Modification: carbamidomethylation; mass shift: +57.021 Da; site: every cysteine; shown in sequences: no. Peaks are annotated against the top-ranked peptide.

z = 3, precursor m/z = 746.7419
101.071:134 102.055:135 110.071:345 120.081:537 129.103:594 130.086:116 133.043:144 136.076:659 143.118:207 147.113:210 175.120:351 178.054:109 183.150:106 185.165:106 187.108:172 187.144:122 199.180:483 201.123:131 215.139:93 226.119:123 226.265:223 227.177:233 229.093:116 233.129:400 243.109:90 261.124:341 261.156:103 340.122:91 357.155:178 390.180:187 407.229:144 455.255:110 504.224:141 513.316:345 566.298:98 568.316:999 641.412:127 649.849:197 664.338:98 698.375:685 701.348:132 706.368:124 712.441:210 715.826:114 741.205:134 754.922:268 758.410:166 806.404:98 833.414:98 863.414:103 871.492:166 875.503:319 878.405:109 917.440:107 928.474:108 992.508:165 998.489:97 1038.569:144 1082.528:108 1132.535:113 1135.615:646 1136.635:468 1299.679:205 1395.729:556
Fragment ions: 101.071 Imm-Q, 120.081 Imm-F, 136.076 Imm-Y, 175.120 y1, 199.180 a2, 227.177 b2, 229.093 int NN, 233.129 int PY-CO, 243.109 int NQ, 261.124 int PY, 390.180 int NQF, 455.255 b4, 513.316 y5, 566.298 b5-NH3, 568.316 y10++, 641.412 y6, 649.849 y11++, 698.375 y12++, 712.441 y7, 754.922 y13++, 875.503 y8, 1038.569 y9, 1135.615 y10, 1395.729 y12
Likeliest peptide: LINNQFLPYPYYAKPAAVR - 99%
Formula: C108H160N26O26
Monoisotopic mass: 2237.1997 Da
Matched intensity: 57%
Cleavages seen: 12 of 18
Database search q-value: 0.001
Source protein: Kappa-casein (CSN3, P02668)
Taxon: Bos taurus
Measured neutral mass: 2237.204 Da
Cleavage: one end was not made by the enzyme

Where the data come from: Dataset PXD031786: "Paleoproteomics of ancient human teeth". Sample origin: Homo sapiens. The sample: material: ancient tooth. Digest: trypsin. Acquisition was done on Orbitrap Exploris 480.